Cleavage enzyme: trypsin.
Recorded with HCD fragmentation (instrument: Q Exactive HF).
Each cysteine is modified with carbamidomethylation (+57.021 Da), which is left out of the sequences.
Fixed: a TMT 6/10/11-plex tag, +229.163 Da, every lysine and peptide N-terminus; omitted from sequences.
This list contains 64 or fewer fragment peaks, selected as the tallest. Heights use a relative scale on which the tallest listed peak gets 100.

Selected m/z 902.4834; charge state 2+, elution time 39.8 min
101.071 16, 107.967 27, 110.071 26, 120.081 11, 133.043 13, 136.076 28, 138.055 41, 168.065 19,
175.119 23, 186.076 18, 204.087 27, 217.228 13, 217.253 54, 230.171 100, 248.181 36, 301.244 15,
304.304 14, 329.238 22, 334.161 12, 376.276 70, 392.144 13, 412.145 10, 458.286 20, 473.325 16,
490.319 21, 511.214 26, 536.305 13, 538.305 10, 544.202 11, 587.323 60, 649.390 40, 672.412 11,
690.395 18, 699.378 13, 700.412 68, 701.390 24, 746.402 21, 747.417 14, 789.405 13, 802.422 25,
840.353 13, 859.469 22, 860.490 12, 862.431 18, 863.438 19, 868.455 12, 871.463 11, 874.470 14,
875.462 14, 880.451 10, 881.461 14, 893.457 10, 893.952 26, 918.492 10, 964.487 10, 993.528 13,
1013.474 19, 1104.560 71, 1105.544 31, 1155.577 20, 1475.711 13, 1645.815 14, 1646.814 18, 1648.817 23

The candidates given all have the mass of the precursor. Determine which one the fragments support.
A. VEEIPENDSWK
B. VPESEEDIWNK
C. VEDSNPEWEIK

The answer is A, VEEIPENDSWK. A count of matched b and y ions gives 9 for A, 4 for B and 4 for C.

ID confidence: 98%
Annotated peaks:
230.171	tag ion
301.244	a1
329.238	b1
376.276	y1
458.286	b2
587.323	b3
649.390	y3
672.412	a4
700.412	b4
746.402	y4-18
893.457	prec-18^2
893.952	prec-17^2
1104.560	y7
1155.577	b8
1475.711	y10